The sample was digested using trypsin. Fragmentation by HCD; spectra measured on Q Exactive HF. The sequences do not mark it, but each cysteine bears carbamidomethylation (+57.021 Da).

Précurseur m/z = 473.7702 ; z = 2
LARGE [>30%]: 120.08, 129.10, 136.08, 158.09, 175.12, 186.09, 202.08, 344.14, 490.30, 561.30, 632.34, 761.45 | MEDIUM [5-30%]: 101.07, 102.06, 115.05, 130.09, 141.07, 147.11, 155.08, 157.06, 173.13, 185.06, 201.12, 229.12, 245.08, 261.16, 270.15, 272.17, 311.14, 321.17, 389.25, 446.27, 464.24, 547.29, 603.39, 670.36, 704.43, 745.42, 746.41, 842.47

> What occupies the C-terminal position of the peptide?
R, arginine.

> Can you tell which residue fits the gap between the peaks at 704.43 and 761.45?
It works out to 57.02, which fits glycine (G) (residue mass 57.02).

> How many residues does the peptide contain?
The peptide is 9 residues long.

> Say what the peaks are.
| m/z | ion |
|---|---|
| 175.12 | y1 |
| 389.25 | y3 |
| 490.30 | y4 |
| 603.39 | y5 |
| 704.43 | y6 |
| 761.45 | y7 |
| 186.09 | b2 |
| 158.09 | a2 |

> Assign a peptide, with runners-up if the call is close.
NAGTLTLTR
Certainty: confident, 99%

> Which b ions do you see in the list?
b2.

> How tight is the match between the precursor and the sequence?
From the calculated m/z, 473.7694, an error of +1.6 ppm follows.